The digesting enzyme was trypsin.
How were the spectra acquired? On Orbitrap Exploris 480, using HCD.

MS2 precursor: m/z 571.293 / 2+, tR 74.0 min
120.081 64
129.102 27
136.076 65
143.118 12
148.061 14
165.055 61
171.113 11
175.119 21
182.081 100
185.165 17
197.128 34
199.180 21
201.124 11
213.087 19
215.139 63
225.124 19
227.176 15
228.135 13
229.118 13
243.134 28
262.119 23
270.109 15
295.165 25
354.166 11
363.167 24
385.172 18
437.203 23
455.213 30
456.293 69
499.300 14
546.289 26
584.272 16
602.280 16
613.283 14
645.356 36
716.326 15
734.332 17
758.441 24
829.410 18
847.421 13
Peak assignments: 120.08 immonium F, 136.08 immonium Y, 182.08 y1, 199.18 internal-IL-CO, 215.14 a2, 225.12 b2-H2O, 227.18 internal-IL, 228.14 internal-NI, 243.13 b2, 262.12 internal-FN, 295.17 y2, 354.17 b3-H2O, 363.17 internal-TFN, 455.21 b4-H2O, 602.28 b5-H2O, 716.33 b6-H2O, 734.33 b6, 829.41 b7-H2O, 847.42 b7
Sequence: ELETFNILY (99%)
PTMs: none
Intensity explained: 54%
Observed mass: 1140.571 Da
Order not fixed by the main ion series: E1-L2, E3-N6